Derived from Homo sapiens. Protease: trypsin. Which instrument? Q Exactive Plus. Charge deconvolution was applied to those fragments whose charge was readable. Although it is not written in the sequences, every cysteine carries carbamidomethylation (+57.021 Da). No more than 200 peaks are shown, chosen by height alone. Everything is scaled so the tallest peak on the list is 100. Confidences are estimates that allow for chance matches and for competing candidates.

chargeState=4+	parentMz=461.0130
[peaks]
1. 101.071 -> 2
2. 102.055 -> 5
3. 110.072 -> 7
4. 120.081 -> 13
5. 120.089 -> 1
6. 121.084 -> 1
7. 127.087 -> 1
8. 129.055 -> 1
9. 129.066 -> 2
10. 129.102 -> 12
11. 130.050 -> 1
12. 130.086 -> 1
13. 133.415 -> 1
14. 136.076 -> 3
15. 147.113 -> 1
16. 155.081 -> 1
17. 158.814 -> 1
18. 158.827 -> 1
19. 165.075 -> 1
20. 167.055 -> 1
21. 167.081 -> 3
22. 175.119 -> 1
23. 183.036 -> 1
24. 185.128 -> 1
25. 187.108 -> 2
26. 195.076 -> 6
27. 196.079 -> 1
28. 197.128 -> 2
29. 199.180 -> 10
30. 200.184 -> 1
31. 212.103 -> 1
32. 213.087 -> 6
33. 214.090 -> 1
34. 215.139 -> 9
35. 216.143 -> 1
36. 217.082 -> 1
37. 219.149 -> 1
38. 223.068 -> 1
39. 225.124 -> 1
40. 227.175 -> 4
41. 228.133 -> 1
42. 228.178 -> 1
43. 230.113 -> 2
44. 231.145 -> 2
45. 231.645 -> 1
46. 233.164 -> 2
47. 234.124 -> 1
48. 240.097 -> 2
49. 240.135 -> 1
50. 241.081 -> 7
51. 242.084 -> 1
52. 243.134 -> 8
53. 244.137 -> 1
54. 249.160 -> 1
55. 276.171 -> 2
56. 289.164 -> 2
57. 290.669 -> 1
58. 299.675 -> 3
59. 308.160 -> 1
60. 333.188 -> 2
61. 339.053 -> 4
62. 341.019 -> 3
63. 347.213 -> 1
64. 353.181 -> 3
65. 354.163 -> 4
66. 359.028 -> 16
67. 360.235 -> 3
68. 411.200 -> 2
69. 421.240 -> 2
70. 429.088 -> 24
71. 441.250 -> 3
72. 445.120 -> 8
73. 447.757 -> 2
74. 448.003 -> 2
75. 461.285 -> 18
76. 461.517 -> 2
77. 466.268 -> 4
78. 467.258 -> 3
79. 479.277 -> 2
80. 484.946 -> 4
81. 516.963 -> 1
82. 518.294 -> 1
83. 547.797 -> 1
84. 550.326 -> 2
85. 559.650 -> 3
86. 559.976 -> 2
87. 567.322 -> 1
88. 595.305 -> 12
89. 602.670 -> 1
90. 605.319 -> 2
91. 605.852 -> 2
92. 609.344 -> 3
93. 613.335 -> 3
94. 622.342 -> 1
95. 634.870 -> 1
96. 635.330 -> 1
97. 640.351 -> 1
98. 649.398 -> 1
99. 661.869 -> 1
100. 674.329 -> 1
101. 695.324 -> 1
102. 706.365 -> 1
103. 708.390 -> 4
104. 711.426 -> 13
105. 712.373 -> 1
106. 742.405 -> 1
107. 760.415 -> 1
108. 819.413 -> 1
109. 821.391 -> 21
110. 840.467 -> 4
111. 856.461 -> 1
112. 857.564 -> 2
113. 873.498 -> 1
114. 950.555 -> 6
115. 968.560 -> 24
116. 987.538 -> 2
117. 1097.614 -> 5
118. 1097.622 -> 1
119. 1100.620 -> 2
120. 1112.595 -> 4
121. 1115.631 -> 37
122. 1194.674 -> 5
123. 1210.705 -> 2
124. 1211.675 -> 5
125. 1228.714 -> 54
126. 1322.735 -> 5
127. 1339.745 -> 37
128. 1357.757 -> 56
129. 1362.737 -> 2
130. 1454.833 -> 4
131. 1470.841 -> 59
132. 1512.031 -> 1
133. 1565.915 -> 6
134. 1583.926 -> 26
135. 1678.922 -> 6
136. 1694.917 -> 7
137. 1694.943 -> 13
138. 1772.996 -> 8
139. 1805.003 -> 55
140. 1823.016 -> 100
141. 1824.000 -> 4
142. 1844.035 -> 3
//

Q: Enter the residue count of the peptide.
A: 15 amino acid residues.

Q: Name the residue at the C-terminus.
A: That is lysine (K).

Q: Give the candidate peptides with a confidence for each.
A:
#1 QELLELFKELHTGRK (99%)

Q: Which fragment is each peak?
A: 147.113 = y1 +K; 360.235 = y3 +GR; 231.145 = y4^2 +T; 299.675 = y5^2 +H; 711.426 = y6 +L; 840.467 = y7 +E; 968.560 = y8 +K; 1115.631 = y9 +F; 1228.714 = y10 +L; 1357.757 = y11 +E; 1470.841 = y12 +L; 1583.926 = y13 +L; 1694.917 = b14; 129.102 = y1-H2O; 130.086 = y1-NH3; 290.669 = y5-H2O^2; 347.213 = y6-H2O^2; 950.555 = y8-H2O; 1097.614 = y9-H2O; 1210.705 = y10-H2O; 605.852 = y10-H2O^2; 1339.745 = y11-H2O; 1565.915 = y13-H2O; 1694.943 = y14-H2O; 240.097 = b2-H2O; 241.081 = b2-NH3; 353.181 = b3-H2O; 354.163 = b3-NH3; 466.268 = b4-H2O; 595.305 = b5-H2O; 708.390 = b6-H2O; 1112.595 = b9-H2O; 1362.737 = b11-H2O; 101.071 = a1; 230.113 = a2; 199.180 = internal LL-CO; 215.139 = internal EL-CO; 225.124 = internal EL-H2O; 227.175 = internal LL; 243.134 = internal EL; 276.171 = internal FK; 518.294 = internal ELFK; 102.055 = immonium E; 110.072 = immonium H; 120.081 = immonium F; 121.084 = immonium F 13C; 200.184 = internal LL-CO 13C; 216.143 = internal EL-CO 13C; 228.178 = internal LL 13C; 231.645 = y4^2 13C; 242.084 = b2-NH3 13C; 244.137 = internal EL 13C

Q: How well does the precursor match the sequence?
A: +1.2 ppm, based on a calculated m/z of 461.0124.

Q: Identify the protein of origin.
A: Large subunit GTPase 1 homolog (LSG1, Q9H089), residues 367 to 381.

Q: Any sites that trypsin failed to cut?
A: 2 skipped, after K8 and R14.

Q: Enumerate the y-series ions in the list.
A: y1, y3, y4, y5, y6, y7, y8, y9, y10, y11, y12 and y13.